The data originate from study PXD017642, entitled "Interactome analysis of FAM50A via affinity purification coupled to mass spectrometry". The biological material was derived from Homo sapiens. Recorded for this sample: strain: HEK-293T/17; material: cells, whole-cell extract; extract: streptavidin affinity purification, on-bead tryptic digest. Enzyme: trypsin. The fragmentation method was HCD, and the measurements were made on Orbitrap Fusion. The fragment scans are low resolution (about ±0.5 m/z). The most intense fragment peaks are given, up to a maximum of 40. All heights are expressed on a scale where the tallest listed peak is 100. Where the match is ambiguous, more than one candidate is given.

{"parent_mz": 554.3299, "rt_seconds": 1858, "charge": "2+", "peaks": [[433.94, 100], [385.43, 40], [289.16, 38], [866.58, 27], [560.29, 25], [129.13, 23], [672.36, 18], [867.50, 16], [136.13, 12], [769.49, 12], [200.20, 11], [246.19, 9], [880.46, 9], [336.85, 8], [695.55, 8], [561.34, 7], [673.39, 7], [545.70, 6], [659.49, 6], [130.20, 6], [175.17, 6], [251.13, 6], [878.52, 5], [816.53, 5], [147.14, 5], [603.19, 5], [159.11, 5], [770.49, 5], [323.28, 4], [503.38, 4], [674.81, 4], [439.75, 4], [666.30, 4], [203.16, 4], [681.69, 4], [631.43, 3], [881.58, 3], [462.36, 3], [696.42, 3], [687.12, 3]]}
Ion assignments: 175.17 = y1, 462.36 = y4, 672.36 = y6, 336.85 = y6^2, 769.49 = y7, 385.43 = y7^2, 866.58 = y8, 433.94 = y8^2, 673.39 = y6 iso1, 770.49 = y7 iso1, 867.50 = y8 iso1
Peptide candidates:
1. KIPPPIGTER (very strong, 98%)
Mods: none
Formula: C50H86N14O14
Backbone bonds with an ion: 5 of 9
Protein: Ankyrin repeat and KH domain-containing protein 1 (ANKHD1, Q8IWZ3)
Species: Homo sapiens
Precursor neutral mass: 1106.645 Da
Residues whose order the peaks leave open: K1-I2, P5-I6, G7-E9